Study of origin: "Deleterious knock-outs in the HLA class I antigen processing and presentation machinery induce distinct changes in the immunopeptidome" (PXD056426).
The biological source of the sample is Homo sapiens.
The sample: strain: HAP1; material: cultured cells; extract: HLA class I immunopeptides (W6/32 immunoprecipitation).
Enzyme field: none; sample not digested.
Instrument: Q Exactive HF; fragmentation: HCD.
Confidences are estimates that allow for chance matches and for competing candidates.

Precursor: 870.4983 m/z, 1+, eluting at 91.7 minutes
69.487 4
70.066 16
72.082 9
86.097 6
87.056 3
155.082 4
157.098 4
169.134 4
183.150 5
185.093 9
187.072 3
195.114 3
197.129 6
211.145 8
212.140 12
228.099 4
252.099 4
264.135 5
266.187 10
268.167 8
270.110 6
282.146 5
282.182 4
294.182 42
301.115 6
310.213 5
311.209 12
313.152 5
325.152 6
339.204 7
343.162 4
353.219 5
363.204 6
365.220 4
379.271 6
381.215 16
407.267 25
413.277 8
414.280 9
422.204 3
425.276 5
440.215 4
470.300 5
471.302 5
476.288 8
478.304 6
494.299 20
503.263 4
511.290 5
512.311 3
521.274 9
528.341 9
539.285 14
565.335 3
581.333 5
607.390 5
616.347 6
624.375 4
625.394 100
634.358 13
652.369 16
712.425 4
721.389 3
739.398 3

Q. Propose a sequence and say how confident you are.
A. ASSPPVLSL (very strong)

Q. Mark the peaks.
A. 70.066 [imm. P]; 72.082 [imm. V]; 86.097 [imm. L/I]; 157.098 [SP-CO internal]; 169.134 [PV-CO internal]; 185.093 [SP internal]; 195.114 [PP internal]; 197.129 [PV internal]; 264.135 [SPP-H2O internal]; 282.146 [SPP internal]; 294.182 [PPV internal]; 310.213 [PVL internal]; 325.152 [b4-H2O]; 343.162 [b4]; 381.215 [SPPV internal]; 407.267 [PPVL internal]; 413.277 [y4-H2O]; 422.204 [b5-H2O]; 440.215 [b5]; 494.299 [PPVLS internal]; 511.290 [a6]; 521.274 [b6-H2O]; 528.341 [y5]; 539.285 [b6]; 624.375 [a7]; 625.394 [y6]; 634.358 [b7-H2O]; 652.369 [b7]; 712.425 [y7]; 721.389 [b8-H2O]; 739.398 [b8]